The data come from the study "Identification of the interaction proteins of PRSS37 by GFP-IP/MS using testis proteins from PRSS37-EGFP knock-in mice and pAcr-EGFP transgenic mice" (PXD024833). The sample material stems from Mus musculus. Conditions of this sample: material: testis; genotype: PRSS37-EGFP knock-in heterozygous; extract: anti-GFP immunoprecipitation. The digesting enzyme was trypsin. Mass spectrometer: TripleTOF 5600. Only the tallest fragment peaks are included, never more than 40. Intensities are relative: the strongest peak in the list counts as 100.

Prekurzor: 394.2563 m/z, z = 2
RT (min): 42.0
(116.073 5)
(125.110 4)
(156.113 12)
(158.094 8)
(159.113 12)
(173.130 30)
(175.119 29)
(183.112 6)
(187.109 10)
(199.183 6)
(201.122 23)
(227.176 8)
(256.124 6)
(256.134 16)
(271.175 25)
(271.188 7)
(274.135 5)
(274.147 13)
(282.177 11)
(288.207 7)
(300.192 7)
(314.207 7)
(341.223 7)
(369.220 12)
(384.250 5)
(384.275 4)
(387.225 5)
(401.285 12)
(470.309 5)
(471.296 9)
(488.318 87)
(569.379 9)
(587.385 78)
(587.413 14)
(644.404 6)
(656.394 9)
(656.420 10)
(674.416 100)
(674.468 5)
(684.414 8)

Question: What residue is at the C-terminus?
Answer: Arginine [R].

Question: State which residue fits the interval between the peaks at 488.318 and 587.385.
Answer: A difference of 99.067 is observed; it matches valine (V), residue mass 99.068.

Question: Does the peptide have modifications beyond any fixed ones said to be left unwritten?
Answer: No, none.

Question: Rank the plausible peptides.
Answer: LSVSLLR, very strong

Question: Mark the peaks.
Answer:
674.416: y6
488.318: y4
587.385: y5
173.130: a2
175.119: y1
271.175: y2-NH3
201.122: b2
401.285: y3
159.113: internal SV-CO
369.220: b4-H2O
282.177: b3-H2O
187.109: internal SV
656.420: y6-H2O
471.296: y4-NH3
569.379: y5-H2O
158.094: y1-NH3
227.176: internal LL
288.207: y2
314.207: internal SLL
300.192: b3
183.112: b2-H2O
387.225: b4
470.309: y4-H2O

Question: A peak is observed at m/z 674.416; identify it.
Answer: Ion: y6. m/z: 674.416. Corresponds to the last 6 residues (SVSLLR), charge 1+.

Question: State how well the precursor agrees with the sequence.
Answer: Calc. m/z 394.2554, error +2.2 ppm.

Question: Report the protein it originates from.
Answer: Intraflagellar transport protein 172 homolog (Ift172, Q6VH22), residues 1560 to 1566; the same sequence is also encoded elsewhere (other genes: 1).